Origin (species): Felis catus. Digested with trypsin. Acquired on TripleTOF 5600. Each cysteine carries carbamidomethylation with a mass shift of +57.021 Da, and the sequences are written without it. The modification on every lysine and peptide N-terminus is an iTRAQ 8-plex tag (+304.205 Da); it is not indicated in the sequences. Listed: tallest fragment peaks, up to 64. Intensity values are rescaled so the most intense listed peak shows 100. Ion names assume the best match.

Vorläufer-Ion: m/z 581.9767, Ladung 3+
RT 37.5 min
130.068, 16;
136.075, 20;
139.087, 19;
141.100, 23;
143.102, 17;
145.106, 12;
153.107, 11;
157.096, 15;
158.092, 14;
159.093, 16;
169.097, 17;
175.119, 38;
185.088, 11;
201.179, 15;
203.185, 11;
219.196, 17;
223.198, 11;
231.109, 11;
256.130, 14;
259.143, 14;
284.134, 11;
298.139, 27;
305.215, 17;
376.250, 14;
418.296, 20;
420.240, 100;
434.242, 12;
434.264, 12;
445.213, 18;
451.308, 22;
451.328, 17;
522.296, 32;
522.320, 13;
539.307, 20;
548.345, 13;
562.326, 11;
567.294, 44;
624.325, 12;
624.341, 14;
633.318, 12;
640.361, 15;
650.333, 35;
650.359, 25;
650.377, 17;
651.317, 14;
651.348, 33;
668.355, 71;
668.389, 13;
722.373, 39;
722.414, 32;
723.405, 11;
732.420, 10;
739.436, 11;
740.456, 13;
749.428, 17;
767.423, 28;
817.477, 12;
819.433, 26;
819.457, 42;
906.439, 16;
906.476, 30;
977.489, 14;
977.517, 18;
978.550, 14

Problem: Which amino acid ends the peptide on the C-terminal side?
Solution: Arginine, symbol R.

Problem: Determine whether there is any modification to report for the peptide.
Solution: The answer is no.

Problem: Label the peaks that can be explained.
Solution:
175.119: y1
522.296: y4
651.348: y5
722.373: y6
819.433: y7
906.476: y8
977.517: y9
420.240: b1
668.355: b3
767.423: b4
158.092: y1-NH3
259.143: y2-NH3
650.333: b3-H2O
749.428: b4-H2O
539.307: a2
640.361: a3
169.097: PA internal
256.130: ASP internal
298.139: PAE internal
305.215: tag ion

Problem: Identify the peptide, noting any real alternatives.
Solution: DFTVASPAEFVTR - secure, 99%